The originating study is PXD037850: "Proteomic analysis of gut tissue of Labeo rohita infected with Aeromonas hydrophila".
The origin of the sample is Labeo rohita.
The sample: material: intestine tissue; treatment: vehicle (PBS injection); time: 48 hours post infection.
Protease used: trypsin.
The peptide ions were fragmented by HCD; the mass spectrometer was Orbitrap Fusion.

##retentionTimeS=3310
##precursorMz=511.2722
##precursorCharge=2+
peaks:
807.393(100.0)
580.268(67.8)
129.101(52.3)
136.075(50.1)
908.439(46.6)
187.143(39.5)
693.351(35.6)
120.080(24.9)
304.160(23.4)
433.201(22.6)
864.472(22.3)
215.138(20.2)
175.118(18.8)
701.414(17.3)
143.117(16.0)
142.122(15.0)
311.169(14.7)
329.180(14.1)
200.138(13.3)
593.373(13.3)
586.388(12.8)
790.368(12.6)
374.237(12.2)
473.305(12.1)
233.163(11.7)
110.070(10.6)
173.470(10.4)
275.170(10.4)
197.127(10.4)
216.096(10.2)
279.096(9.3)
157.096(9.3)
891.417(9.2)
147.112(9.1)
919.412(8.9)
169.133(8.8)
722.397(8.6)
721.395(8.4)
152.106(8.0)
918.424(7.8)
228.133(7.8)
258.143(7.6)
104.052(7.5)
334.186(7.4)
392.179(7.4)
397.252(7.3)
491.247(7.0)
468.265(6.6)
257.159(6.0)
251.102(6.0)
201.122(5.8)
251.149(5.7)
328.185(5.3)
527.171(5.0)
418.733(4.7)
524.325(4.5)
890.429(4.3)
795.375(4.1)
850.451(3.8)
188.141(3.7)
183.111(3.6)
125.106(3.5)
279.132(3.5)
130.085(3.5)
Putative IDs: {"LTNLFEER": "99%"}
PTMs: none
Molecular formula: C45H72N12O15
Theoretical neutral mass: 1020.5240 Da
Matched intensity: 52%
Bond coverage: 7 of 7
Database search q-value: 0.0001
Annotated peaks:
| m/z | ion |
|---|---|
| 120.08 | imm F |
| 175.12 | y1 |
| 187.14 | a2 |
| 197.13 | b2-H2O |
| 200.14 | int. NL-CO |
| 215.14 | b2 |
| 216.10 | int. TN |
| 228.13 | int. NL |
| 304.16 | y2 |
| 311.17 | b3-H2O |
| 329.18 | b3 |
| 433.20 | y3 |
| 580.27 | y4 |
| 693.35 | y5 |
| 790.37 | y6-NH3 |
| 807.39 | y6 |
| 890.43 | y7-H2O |
| 891.42 | y7-NH3 |
| 908.44 | y7 |
Looks chimeric with: GVYDIVVQK [z=2] - y1 147.11, b2 157.10, y2 275.17, y3 374.24, y4 473.31, y5 586.39, y6 701.41, y7 864.47